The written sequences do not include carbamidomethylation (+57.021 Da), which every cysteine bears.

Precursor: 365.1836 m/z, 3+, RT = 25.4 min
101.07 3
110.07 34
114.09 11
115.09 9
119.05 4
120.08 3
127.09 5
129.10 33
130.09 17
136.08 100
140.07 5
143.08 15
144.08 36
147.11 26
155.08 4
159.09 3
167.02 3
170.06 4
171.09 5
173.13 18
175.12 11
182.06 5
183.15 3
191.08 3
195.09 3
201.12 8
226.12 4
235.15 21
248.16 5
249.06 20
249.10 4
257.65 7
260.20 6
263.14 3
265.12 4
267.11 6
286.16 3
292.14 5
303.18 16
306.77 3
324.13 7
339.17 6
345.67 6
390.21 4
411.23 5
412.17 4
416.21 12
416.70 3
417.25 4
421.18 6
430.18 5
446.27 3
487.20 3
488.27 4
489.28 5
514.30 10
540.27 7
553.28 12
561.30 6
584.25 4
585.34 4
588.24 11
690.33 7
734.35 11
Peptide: VYPGHEYTK
Confidence: 0.99
Other candidates: -
Modified residues: none
Formula: C51H72N12O15
Calculated mass: 1092.5240 Da
Precursor error: +4.5 ppm
Intensity explained: 50%
Bonds covered: 7 of 8
Protein: hydroxyacylglutathione hydrolase (GLO2, A0A1D8PID4)
Residues: 186-194
Order not shown by the fragments: V1-Y2
What each peak is: [(110.07, "imm H"), (129.10, "y1-H2O"), (130.09, "y1-NH3"), (136.08, "imm Y"), (147.11, "y1"), (235.15, "a2"), (248.16, "y2"), (263.14, "b2"), (292.14, "internal-PGH"), (324.13, "internal-GHE"), (339.17, "y5++"), (411.23, "y3"), (412.17, "internal-HEY-H2O"), (416.21, "y7++"), (421.18, "internal-PGHE"), (430.18, "internal-HEY"), (487.20, "internal-GHEY"), (540.27, "y4"), (584.25, "internal-PGHEY"), (734.35, "y6")]

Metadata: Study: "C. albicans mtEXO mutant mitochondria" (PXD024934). In terms of species, the sample is from Candida albicans. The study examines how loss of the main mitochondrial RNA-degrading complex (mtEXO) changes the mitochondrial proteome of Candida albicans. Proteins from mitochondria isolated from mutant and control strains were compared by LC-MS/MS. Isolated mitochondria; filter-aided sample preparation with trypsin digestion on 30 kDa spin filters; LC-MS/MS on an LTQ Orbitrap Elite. enzyme=trypsin. The mass spectrometer used was LTQ Orbitrap Elite, with HCD as the fragmentation method.